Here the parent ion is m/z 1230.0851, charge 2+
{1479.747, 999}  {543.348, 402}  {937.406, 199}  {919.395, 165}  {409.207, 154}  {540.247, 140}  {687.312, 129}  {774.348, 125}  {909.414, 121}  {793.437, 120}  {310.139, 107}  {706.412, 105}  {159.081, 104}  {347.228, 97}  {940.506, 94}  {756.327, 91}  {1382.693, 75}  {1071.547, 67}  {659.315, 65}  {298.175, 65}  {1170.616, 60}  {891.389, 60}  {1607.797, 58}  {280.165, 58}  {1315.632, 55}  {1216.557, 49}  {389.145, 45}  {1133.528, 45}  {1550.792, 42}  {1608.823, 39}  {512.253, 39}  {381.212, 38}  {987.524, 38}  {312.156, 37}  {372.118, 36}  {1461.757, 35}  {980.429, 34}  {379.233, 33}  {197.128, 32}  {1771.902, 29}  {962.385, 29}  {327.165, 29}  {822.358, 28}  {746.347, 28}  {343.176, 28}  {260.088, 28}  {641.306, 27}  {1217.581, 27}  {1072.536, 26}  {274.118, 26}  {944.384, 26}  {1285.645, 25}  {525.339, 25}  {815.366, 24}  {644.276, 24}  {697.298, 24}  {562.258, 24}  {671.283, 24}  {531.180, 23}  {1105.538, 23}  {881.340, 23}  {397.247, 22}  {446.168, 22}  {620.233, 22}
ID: GVWSDGSYGAPPDVMFSYPVTVK 99%
Theoretical neutral mass: 2458.1515 Da | Precursor mass error: +1.7 ppm | Share of listed intensity explained: 64% | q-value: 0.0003 | Neutral mass: 2458.156 Da
Fragment assignments:
- internal PV, 197.13
- internal SDG, 260.09
- internal WS, 274.12
- internal PVT-18, 280.17
- internal PVT, 298.18
- internal PPD, 310.14
- internal PDV, 312.16
- b3, 343.18
- y3, 347.23
- internal WSD, 389.15
- internal PPDV, 409.21
- internal WSDG, 446.17
- y5-18, 525.34
- internal PPDVM, 540.25
- y5, 543.35
- b7-18, 671.28
- internal PPDVMF, 687.31
- y6, 706.41
- y7, 793.44
- y8, 940.51
- b10-18, 962.39
- y9, 1071.55
- y10, 1170.62
- y11, 1285.65
- y12, 1382.69
- y13-18, 1461.76
- y13, 1479.75
- y14, 1550.79
- y15, 1607.80

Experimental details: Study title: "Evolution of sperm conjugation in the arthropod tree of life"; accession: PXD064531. The sample: organism: Cuerna striata; material: spermatostyles (pooled from several males); extract: SDS-PAGE gel slice, in-gel tryptic digest; fraction: gel slice 4. The protein sample was treated with trypsin for digestion. The data come from Orbitrap Fusion Lumos.